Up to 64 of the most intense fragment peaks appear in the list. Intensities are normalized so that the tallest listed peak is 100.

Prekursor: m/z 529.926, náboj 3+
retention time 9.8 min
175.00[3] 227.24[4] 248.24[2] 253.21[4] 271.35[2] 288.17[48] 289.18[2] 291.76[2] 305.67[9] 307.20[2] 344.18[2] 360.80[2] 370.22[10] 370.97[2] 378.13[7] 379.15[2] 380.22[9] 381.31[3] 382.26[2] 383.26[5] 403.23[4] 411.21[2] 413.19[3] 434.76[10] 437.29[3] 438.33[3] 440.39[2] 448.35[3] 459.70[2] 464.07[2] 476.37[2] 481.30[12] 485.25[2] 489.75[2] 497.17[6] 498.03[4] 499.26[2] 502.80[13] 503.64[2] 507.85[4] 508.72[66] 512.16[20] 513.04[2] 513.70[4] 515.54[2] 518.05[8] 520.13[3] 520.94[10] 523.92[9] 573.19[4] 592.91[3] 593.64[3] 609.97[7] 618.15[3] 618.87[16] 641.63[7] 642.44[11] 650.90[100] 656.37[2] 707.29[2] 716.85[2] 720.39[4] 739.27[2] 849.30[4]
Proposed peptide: (tmt)-NHEEEM(ox)K(ac)DLR (firm)
PTMs: a TMT 6/10/11-plex tag on the N-terminus, oxidation on M6 and acetylation on K7 | Monoisotopic mass: 1586.7562 Da | Matched intensity: 55% | Bonds covered: 8 of 9 | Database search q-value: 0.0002 | Source protein: Keratin, type I cytoskeletal 10 (KRT10, P13645) | Location: 286-295 | Species: Homo sapiens
Peaks accounted for: 288.17 = y2+; 403.23 = y3+; 720.39 = y5+; 344.18 = b1+; 481.30 = b2+; 305.67 = b3++; 739.27 = b4+; 434.76 = b5++; 508.72 = b6++; 650.90 = b8++; 370.22 = b4++ or y8+++; 523.92 = prec-H2O+++

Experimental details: The analysed material came from Homo sapiens. The peptides result from digestion with trypsin. Instrument: Orbitrap Fusion, CID. Low-resolution MS/MS; allow 0.5 m/z on fragment masses.